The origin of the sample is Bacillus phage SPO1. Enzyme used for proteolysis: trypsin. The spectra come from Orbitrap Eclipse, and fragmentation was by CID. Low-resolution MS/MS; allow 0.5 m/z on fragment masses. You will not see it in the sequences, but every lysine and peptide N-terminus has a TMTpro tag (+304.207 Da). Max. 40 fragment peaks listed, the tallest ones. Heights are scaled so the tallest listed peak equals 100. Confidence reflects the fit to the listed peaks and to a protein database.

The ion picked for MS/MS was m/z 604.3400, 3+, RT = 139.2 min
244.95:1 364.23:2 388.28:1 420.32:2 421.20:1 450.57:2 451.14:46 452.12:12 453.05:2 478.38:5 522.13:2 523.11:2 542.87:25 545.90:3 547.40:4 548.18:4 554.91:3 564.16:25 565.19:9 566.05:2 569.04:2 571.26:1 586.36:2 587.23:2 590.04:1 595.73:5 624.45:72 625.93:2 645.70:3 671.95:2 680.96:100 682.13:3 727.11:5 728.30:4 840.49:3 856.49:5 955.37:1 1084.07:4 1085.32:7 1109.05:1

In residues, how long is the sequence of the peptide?
A total of 10 residues.

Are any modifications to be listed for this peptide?
No, nothing to report.

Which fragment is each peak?
y1 at 451.14, y2 at 564.16, y4 at 856.49, b3 at 625.93, b5 at 840.49, b6 at 955.37, b8^2+ at 624.45, b9^2+ at 680.96, y6^2+ or b7^2+ at 542.87, y1 M+1 at 452.12, y2 M+1 at 565.19

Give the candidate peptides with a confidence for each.
SAYTLDEYLK - very strong

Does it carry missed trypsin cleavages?
Zero missed sites.

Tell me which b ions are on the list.
b3, b5, b6, b8 and b9.

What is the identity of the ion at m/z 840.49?
m/z 840.49 is identified as b5, representing the first 5 residues (SAYTL), charge 1+.